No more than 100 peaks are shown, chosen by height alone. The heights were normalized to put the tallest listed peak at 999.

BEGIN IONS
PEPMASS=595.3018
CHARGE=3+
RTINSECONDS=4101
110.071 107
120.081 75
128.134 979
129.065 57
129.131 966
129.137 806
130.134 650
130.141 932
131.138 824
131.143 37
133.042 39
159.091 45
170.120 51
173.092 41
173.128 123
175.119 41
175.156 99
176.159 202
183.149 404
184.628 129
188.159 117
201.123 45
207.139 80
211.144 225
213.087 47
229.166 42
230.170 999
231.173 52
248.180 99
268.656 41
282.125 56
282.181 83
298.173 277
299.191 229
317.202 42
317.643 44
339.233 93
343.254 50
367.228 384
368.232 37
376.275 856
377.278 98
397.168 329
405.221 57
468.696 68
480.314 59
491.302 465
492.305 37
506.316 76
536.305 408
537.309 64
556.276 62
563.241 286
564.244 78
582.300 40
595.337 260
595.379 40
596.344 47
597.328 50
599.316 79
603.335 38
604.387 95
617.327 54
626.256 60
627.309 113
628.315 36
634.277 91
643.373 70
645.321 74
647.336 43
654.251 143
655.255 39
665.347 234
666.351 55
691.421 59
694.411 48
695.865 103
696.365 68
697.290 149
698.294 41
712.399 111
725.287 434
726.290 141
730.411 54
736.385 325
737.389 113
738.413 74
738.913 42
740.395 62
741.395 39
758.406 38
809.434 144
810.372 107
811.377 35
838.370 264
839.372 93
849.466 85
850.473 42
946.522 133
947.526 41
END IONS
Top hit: [TMT6plex]-S[Phospho]PC[Carbamidomethyl]ALPLAEC[Carbamidomethyl]K[TMT6plex]
How sure: 0.99
Modifications: a TMT 6/10/11-plex tag on the N-terminus, phosphorylation on S1, carbamidomethylation on C3, carbamidomethylation on C10 and a TMT 6/10/11-plex tag on K11
Chemical formula: C68[13C]8H129N16[15N]2O24PS2
Monoisotopic mass: 1782.8815 Da
Share of listed intensity explained: 65%
Cleavages seen: 9 of 10
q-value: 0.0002
From protein: Phosphatidylinositol-3,5-bisphosphate 3-phosphatase MTMR3 (MTMR3, Q13615)
Position in protein: 913-923
Organism: Homo sapiens
Stretches of unproven order: P2-C3
What each peak is:
  128.134 tag reporter
  129.131 tag reporter
  129.137 tag reporter
  130.134 tag reporter
  130.141 tag reporter
  131.138 tag reporter
  131.143 tag reporter
  133.042 imm. C(cam)
  230.170 tag ion
  231.173 tag ion M+1
  268.656 y2^2
  282.181 int. ALP
  376.275 y1
  377.278 y1 M+1
  397.168 b1
  536.305 y2
  537.309 y2 M+1
  556.276 b3-H3PO4
  626.256 a3
  627.309 b4-H3PO4
  628.315 b4-H3PO4 M+1
  647.336 y3-H2O
  654.251 b3
  655.255 b3 M+1
  665.347 y3
  666.351 y3 M+1
  697.290 a4
  698.294 a4 M+1
  725.287 b4
  726.290 b4 M+1
  736.385 y4
  737.389 y4 M+1
  740.395 b5-H3PO4
  741.395 b5-H3PO4 M+1
  810.372 a5
  811.377 a5 M+1
  838.370 b5
  839.372 b5 M+1
  849.466 y5
  850.473 y5 M+1
  946.522 y6
  947.526 y6 M+1

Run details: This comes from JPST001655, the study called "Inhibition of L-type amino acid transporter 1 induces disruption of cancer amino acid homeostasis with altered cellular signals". The sample was taken from Homo sapiens. Conditions of this sample: material: biliary tract cancer cells; strain: KKU-100; time: 30 min; extract: Fe(III)-IMAC phosphopeptide enrichment. The protease here was trypsin. Run on Q Exactive.